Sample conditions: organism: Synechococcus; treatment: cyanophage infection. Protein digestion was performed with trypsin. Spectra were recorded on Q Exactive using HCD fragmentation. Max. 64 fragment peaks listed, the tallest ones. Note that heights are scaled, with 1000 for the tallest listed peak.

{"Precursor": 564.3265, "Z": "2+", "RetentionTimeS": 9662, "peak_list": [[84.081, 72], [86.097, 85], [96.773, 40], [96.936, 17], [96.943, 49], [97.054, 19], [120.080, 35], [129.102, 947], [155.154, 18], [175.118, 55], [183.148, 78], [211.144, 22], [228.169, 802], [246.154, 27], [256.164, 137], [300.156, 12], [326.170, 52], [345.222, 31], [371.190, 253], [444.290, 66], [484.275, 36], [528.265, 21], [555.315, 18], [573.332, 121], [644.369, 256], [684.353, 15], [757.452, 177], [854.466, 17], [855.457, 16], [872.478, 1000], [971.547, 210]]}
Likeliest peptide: (cam)-VVDLAEVVAR
Match confidence: 75%
Precursor neutral mass: 1126.638 Da
Annotated peaks: 175.118 = y1, 246.154 = y2, 345.222 = y3, 444.290 = y4, 573.332 = y5, 644.369 = y6, 757.452 = y7, 872.478 = y8, 971.547 = y9, 256.164 = b2, 371.190 = b3, 484.275 = b4, 555.315 = b5, 684.353 = b6, 854.466 = y8-H2O, 855.457 = y8-NH3, 129.102 = a1, 228.169 = a2, 300.156 = int. DLA, 86.097 = immonium L/I